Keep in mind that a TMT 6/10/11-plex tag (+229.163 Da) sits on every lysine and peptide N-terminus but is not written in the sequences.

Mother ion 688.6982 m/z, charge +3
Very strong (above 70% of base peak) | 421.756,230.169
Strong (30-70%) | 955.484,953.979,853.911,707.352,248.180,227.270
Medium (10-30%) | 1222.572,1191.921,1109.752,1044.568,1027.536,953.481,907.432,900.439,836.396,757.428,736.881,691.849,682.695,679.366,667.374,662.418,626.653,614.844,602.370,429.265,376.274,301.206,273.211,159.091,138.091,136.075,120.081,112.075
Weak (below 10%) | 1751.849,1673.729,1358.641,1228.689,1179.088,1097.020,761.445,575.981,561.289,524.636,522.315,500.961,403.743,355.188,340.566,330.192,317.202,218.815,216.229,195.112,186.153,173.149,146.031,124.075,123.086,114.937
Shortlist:
#1 AQYDEAISDYFRK 99%
Formula: C88[13C]8H144N20[15N]2O28; Share of listed intensity explained: 44%; Backbone bonds with an ion: 9 of 12; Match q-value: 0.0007; Protein: Bifunctional purine biosynthesis protein ATIC (ATIC, P31939); Taxon: Homo sapiens; Neutral mass: 2063.073 Da; Peptide ends: one end was not made by the enzyme
Peak identities: 120.081 is immonium F | 136.075 is immonium Y | 230.169 is cleaved tag | 273.211 is a_1+ | 301.206 is b_1+ | 376.274 is y_1+ | 421.756 is y_4++ | 429.265 is b_2+ | 614.844 is y_8++ | 662.418 is y_3-NH3+ | 679.366 is y_9++ | 682.695 is p-H2O+++ | 707.352 is b_4+ | 736.881 is y_10++ | 836.396 is b_5+ | 907.432 is b_6+ | 1027.536 is y_6-NH3+ | 1044.568 is y_6+ | 1222.572 is b_9+ | 1228.689 is y_8+

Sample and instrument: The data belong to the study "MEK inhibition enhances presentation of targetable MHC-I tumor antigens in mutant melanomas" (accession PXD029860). The sample under study is from Homo sapiens. Conditions of this sample: strain: SK-MEL-28; material: melanoma cells. Protein cleavage by trypsin. Precursors were fragmented using HCD; instrument: Orbitrap Exploris 480.